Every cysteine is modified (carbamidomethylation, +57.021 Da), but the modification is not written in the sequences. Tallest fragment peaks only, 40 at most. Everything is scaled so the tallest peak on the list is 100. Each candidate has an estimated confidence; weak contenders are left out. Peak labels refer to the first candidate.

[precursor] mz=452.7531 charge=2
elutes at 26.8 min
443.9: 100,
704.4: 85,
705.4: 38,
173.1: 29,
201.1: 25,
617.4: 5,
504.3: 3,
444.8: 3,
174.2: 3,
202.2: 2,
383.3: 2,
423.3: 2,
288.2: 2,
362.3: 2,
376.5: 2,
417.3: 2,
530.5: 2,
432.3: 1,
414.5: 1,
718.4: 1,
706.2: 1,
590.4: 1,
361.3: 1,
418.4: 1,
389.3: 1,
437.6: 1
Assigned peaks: 173.1 a2; 201.1 b2; 288.2 b3; 383.3 b4-H2O; 443.9 prec-H2O^2; 504.3 y4; 617.4 y5; 704.4 y6; 705.4 y6 isotope
Assignment: SLSIDLEK
Match probability: 0.98
Also possible: none in contention
Chemical formula: C39H69N9O15 | Monoisotopic mass: 903.4913 Da | Matched intensity: 91% | Precursor neutral mass: 903.492 Da | Order not fixed by the main ion series: S1-L2, D5-K8

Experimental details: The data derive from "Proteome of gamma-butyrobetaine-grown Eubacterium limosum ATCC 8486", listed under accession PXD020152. This sample is of Eubacterium limosum origin. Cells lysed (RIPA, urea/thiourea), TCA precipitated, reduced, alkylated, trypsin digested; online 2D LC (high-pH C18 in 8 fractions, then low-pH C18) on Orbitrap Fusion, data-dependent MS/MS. Conditions of this sample: strain: ATCC 8486; genome: CP019962.1; material: cells; treatment: gamma-butyrobetaine as growth substrate; dose: 50 mM; medium: defined anaerobic low salt medium. Protein digestion was performed with trypsin. Data acquired on Orbitrap Fusion. Fragments were measured at unit resolution, so match them within 0.5 m/z.